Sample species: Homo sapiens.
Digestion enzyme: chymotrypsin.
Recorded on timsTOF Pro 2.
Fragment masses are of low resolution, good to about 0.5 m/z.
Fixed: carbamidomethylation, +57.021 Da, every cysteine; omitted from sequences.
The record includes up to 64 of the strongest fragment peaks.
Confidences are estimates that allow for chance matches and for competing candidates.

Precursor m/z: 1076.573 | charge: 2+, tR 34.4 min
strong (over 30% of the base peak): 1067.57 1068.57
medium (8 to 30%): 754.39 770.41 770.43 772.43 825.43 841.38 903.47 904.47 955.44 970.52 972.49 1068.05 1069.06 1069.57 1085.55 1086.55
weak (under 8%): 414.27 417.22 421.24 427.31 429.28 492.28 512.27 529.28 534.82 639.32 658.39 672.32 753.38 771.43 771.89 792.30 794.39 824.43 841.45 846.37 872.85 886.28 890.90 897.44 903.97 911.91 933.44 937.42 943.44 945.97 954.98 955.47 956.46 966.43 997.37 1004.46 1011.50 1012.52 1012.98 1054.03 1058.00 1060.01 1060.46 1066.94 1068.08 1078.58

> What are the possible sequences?
QLTADQIAMLPPEQRQSIL
P(correct): 99%

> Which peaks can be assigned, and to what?
b4+ 414.27, b5-NH3+ 512.27, b5+ 529.28, b6-H2O+ 639.32, b7-NH3+ 753.38, b7+ 770.41, b8-NH3+ 824.43, b8+ 841.38, b9-NH3+ 955.44, y8+ 970.52, b9+ 972.49, b10+ 1085.55